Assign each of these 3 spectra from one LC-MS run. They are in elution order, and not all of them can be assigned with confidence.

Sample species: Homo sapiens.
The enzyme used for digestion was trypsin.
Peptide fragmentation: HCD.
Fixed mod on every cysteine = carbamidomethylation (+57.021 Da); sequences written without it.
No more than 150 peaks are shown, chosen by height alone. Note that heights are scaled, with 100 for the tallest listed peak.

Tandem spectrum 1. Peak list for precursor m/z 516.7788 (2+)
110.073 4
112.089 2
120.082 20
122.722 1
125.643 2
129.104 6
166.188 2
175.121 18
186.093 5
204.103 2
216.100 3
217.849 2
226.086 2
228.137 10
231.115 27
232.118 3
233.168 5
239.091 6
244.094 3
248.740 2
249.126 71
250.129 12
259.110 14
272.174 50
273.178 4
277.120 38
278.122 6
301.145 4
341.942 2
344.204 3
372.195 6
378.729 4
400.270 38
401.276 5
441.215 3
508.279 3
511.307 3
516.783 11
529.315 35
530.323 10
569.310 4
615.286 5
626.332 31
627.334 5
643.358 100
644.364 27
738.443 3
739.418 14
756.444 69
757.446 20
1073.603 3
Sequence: EFLNEKPR
P(correct): 0.99
Chemical formula: C46H73N13O14
Share of listed intensity explained: 87%
Source protein: Protein kinase C theta type (PRKCQ, Q04759)
Explained peaks: 643.358 y5 | 249.126 a2 | 756.444 y6 | 272.174 y2 | 277.120 b2 | 400.270 y3 | 529.315 y4 | 626.332 y5-NH3 | 644.364 y5 iso1 | 757.446 y6 iso1 | 120.082 imm. F | 175.121 y1 | 259.110 b2-H2O | 739.418 y6-NH3 | 250.129 a2 iso1 | 516.783 precursor^2+ | 228.137 internal LN | 530.323 y4 iso1 | 278.122 b2 iso1 | 372.195 b3-H2O | 401.276 y3 iso1 | 615.286 b5-H2O | 627.334 y5-NH3 iso1 | 273.178 y2 iso1 | 378.729 y6^2+ | 511.307 y4-H2O | 244.094 internal NE | 216.100 internal NE-CO | 226.086 internal NE-H2O | 112.089 imm. R-NH3

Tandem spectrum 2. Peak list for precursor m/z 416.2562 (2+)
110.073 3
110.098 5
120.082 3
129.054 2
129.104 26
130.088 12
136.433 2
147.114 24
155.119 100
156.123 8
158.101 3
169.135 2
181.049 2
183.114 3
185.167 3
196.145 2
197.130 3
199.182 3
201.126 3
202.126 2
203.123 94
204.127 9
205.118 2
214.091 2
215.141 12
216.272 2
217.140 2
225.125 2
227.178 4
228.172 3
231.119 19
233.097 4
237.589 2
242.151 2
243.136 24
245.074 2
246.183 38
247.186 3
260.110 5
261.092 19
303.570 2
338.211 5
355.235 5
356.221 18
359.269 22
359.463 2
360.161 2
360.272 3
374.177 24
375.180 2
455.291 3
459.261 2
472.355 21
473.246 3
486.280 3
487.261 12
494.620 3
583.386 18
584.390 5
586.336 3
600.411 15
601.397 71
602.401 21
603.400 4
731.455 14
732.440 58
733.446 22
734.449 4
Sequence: VMELLVK
P(correct): 0.70
Lower-ranked matches: VMQ[Deamidated]IIVK - 0.20
Another sequence also explains some of the peaks.
Explained peaks for the first candidate: 203.123 a2 | 601.397 y5 | 732.440 y6 | 246.183 y2 | 129.104 y1-H2O | 147.114 y1 | 374.177 internal MEL | 243.136 internal EL | 359.269 y3 | 733.446 y6 iso1 | 602.401 y5 iso1 | 472.355 y4 | 261.092 internal ME | 231.119 b2 | 583.386 y5-H2O | 356.221 internal ELL | 130.088 y1-NH3 | 215.141 internal EL-CO | 487.261 internal MELL | 204.127 a2 iso1 | 338.211 internal ELL-H2O | 584.390 y5-H2O iso1 | 734.449 y6 iso2 | 227.178 internal LL | 603.400 y5 iso2 | 233.097 internal ME-CO | 247.186 y2 iso1 | 360.272 y3 iso1 | 455.291 internal ELLV | 473.246 b4 | 228.172 y2-H2O | 586.336 b5 | 199.182 internal LL-CO | 360.161 b3 | 375.180 internal MEL iso1 | 225.125 internal EL-H2O

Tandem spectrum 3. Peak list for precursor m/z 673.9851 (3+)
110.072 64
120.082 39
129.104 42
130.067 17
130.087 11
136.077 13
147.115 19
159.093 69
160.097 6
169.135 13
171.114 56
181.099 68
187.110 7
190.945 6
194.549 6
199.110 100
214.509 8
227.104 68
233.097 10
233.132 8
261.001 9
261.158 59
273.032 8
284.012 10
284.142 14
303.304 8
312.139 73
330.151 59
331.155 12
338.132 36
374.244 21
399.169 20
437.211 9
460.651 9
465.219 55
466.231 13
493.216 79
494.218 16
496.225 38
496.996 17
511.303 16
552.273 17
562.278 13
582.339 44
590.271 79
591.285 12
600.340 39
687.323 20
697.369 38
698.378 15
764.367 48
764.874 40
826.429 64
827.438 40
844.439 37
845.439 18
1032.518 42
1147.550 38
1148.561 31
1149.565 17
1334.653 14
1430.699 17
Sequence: PTMYPPWDSTFDAHINK
P(correct): 0.99
Chemical formula: C93H130N22O27S
Share of listed intensity explained: 81%
Source protein: Protein kinase C theta type (PRKCQ, Q04759)
Explained peaks: 199.110 b2 | 590.271 b5 | 493.216 b4 | 312.139 b3-H2O | 159.093 imm. W | 181.099 b2-H2O | 110.072 imm. H | 826.429 y7-H2O | 261.158 y2 | 330.151 b3 | 171.114 a2 | 465.219 a4 | 764.367 y13^2+ | 582.339 y5 | 129.104 y1-H2O | 1032.518 y9 | 764.874 y13^2+ iso1 | 827.438 y7-H2O iso1 | 120.082 imm. F | 1147.550 y10 | 496.225 internal PPWD | 697.369 y6 | 844.439 y7 | 1148.561 y10 iso1 | 374.244 y3 | 687.323 b6 | 399.169 internal PWD | 147.115 y1 | 845.439 y7 iso1 | 1149.565 y10 iso2 | 494.218 b4 iso1 | 511.303 y4 | 698.378 y6 iso1 | 284.142 internal PW | 136.077 imm. Y | 562.278 a5 | 331.155 b3 iso1 | 130.087 y1-NH3 | 233.097 internal TM | 160.097 imm. W iso1